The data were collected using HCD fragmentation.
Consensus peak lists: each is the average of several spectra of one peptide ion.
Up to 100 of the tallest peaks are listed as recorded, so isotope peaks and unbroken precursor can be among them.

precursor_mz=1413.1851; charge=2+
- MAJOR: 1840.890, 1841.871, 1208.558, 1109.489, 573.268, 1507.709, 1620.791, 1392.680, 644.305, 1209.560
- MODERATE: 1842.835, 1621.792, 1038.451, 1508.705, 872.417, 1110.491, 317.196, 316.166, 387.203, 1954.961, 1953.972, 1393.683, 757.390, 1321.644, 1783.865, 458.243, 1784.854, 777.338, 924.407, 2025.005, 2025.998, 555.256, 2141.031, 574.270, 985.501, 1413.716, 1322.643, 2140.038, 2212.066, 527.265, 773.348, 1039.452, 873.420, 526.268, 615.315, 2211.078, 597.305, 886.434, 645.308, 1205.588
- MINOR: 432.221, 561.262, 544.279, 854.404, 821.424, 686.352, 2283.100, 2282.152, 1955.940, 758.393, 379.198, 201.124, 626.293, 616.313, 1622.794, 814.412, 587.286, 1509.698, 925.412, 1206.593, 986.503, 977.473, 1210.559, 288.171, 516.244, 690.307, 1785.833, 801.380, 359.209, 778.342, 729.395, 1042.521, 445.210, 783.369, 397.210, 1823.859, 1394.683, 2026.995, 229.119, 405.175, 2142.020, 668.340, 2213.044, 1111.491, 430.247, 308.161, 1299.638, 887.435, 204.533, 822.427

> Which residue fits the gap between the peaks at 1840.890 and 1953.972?
The separation is 113.082, consistent with leucine or isoleucine (L/I) at residue mass 113.084.

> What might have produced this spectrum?
EVPAFAADAIGYLDAIVANFSEEDAAR - near certain

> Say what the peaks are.
* 201.124 = a2
* 229.119 = b2
* 308.161 = b3-H2O
* 316.166 = PAF internal
* 317.196 = y3
* 379.198 = b4-H2O
* 387.203 = PAFA internal
* 397.210 = b4
* 405.175 = FAAD internal
* 432.221 = y4
* 458.243 = PAFAA internal
* 526.268 = b5-H2O
* 544.279 = b5
* 561.262 = y5
* 573.268 = PAFAAD internal
* 574.270 = PAFAAD internal M+1
* 597.305 = b6-H2O
* 615.315 = b6
* 616.313 = b6 M+1
* 668.340 = b7-H2O
* 686.352 = b7
* 690.307 = y6
* 777.338 = y7
* 778.342 = y7 M+1
* 783.369 = b8-H2O
* 801.380 = b8
* 854.404 = b9-H2O
* 872.417 = b9
* 873.420 = b9 M+1
* 924.407 = y8
* 925.412 = y8 M+1
* 985.501 = b10
* 986.503 = b10 M+1
* 1038.451 = y9
* 1039.452 = y9 M+1
* 1042.521 = b11
* 1109.489 = y10
* 1110.491 = y10 M+1
* 1111.491 = y10 M+2
* 1205.588 = b12
* 1206.593 = b12 M+1
* 1208.558 = y11
* 1209.560 = y11 M+1
* 1210.559 = y11 M+2
* 1321.644 = y12
* 1322.643 = y12 M+1
* 1392.680 = y13
* 1393.683 = y13 M+1
* 1394.683 = y13 M+2
* 1507.709 = y14
* 1508.705 = y14 M+1
* 1509.698 = y14 M+2
* 1620.791 = y15
* 1621.792 = y15 M+1
* 1622.794 = y15 M+2
* 1783.865 = y16
* 1784.854 = y16 M+1
* 1785.833 = y16 M+2
* 1823.859 = y17-NH3
* 1840.890 = y17
* 1841.871 = y17 M+1
* 1953.972 = y18
* 1954.961 = y18 M+1
* 1955.940 = y18 M+2
* 2025.005 = y19
* 2025.998 = y19 M+1
* 2026.995 = y19 M+2
* 2140.038 = y20
* 2141.031 = y20 M+1
* 2142.020 = y20 M+2
* 2211.078 = y21
* 2212.066 = y21 M+1
* 2213.044 = y21 M+2

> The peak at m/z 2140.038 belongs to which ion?
m/z 2140.038 is y20: the last 20 residues (DAIGYLDAIVANFSEEDAAR), charge 1+.

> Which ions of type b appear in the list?
b2, b4, b5, b6, b7, b8, b9, b10, b11 and b12.

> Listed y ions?
y3, y4, y5, y6, y7, y8, y9, y10, y11, y12, y13, y14, y15, y16, y17, y18, y19, y20 and y21.